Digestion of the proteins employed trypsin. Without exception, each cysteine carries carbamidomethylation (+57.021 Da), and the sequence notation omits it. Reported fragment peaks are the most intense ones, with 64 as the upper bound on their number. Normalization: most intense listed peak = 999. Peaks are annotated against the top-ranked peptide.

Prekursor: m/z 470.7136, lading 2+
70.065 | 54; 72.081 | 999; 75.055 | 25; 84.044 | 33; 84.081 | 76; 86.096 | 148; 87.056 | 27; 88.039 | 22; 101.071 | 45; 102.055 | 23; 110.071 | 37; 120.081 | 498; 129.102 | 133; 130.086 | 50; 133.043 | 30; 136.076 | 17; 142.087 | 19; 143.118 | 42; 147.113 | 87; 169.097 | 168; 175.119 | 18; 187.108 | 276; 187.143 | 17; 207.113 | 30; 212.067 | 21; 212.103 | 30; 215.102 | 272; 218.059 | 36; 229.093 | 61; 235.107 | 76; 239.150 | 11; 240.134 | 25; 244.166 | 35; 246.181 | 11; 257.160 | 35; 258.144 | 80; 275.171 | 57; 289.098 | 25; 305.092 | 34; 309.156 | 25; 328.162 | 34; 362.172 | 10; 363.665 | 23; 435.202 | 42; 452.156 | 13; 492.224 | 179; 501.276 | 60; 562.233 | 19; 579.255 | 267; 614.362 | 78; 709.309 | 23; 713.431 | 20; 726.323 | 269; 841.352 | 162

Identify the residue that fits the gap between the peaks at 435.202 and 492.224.
The separation is 57.022, consistent with glycine (G) at residue mass 57.021.

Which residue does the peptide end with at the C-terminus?
Lysine [K].

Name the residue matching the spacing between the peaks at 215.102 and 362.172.
Difference 147.070, in line with phenylalanine (F) (residue mass 147.068).

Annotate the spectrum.
y1 +K (147.113); y2 +Q (275.171); y3 +C (435.202); y4 +G (492.224); y5 +S (579.255); y6 +F (726.323); y6++ (363.665); y7 +D (841.352); b2 +VD (215.102); b3 +F (362.172); y1-H2O (129.102); y1-NH3 (130.086); y2-H2O (257.160); y2-NH3 (258.144); y5-NH3 (562.233); a2 (187.108); int(FS-CO) (207.113); int(GC) (218.059); int(FS) (235.107); int(CQ) (289.098); int(SGC) (305.092); int(FSGC) (452.156); imm V (72.081); imm Q-NH3 (84.044); imm K-NH3 (84.081); imm D (88.039); imm Q (101.071); imm F (120.081); imm C(cam) (133.043)

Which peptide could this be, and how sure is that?
VDFSGCQK
Confidence: firm, 99%
Next best: none in contention